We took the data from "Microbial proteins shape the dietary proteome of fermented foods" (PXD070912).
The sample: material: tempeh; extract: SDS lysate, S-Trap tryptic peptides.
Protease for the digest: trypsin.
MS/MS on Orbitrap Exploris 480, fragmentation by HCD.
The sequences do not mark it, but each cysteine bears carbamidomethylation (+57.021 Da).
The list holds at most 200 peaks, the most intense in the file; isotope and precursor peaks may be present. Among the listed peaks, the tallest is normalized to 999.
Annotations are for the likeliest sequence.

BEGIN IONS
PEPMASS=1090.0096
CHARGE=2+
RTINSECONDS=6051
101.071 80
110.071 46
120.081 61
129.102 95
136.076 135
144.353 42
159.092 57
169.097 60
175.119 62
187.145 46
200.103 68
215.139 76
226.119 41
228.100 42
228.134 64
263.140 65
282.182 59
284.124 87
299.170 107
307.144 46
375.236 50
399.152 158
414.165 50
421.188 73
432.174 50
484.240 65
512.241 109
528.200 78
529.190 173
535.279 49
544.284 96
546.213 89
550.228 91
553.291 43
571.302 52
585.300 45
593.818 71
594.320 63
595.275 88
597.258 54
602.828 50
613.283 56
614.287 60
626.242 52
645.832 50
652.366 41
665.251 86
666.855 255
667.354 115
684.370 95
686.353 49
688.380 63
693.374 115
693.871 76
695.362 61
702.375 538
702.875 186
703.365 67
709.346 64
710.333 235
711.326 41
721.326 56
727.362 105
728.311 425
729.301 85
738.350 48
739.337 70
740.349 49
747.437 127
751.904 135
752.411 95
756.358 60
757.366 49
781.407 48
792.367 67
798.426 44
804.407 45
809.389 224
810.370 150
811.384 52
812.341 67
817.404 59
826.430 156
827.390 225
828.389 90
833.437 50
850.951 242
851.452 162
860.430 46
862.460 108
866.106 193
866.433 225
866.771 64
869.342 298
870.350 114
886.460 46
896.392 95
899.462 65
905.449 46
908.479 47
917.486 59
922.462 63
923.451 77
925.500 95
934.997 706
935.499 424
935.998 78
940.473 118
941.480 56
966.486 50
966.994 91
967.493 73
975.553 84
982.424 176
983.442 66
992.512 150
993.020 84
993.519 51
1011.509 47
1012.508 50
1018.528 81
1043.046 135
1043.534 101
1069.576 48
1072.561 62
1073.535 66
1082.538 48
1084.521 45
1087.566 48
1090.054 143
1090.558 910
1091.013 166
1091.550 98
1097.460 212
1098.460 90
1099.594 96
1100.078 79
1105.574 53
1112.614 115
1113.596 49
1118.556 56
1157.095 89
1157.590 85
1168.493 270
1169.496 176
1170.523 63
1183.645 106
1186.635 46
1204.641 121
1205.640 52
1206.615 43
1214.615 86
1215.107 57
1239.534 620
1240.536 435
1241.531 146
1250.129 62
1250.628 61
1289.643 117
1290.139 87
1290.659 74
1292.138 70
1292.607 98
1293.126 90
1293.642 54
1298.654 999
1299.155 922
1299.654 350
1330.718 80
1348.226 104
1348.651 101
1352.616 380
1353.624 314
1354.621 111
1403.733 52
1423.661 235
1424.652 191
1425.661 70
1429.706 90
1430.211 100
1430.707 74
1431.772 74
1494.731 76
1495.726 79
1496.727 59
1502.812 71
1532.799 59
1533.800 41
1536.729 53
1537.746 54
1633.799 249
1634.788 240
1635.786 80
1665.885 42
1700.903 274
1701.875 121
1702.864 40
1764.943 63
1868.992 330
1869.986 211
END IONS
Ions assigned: 1239.534 y11+, 1240.536 y11+ iso1, 1352.616 y12+, 1353.624 y12+ iso1, 869.342 y7+, 1168.493 y10+, 1633.799 y15+, 1423.661 y13+, 827.390 b9+, 809.389 b9-H2O+, 1097.460 y9+, 1424.652 y13+ iso1, 1169.496 y10+ iso1, 982.424 y8+, 529.190 b6-NH3+, 810.370 b9-NH3+, 1241.531 y11+ iso2, 940.473 b10+, 870.350 y7+ iso1, 1354.621 y12+ iso2, 129.102 y1-H2O+, 550.228 y4+, 1098.460 y9+ iso1, 828.389 b9+ iso1, 546.213 b6+, 665.251 y5+, 528.200 b6-H2O+, 923.451 b10-NH3+, 421.188 y3+, 1425.661 y13+ iso2, 739.337 b8-NH3+, 812.341 y6+, 922.462 b10-H2O+, 120.081 imm(F), 756.358 b8+, 817.404 y15++, 282.182 internal-PLA, 941.480 b10+ iso1, 1536.729 y14+, 626.242 b7-NH3+, 1012.508 b11+ iso1, 414.165 b5-H2O+, 432.174 b5+, 757.366 b8+ iso1, 1082.538 b12+, 738.350 b8-H2O+, 1011.509 b11+, 307.144 y2+, 228.100 b3-H2O+
Candidate: TSGADNPLAIAADIGFDENCK, probability 99%
Modified residues: only the fixed ones
Molecular formula: C91H143N25O35S
Calculated mass: 2177.9899 Da
Error: +6.8 ppm
Explained intensity: 27%
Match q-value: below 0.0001
Order not shown by the fragments: T1-D5, C20-K21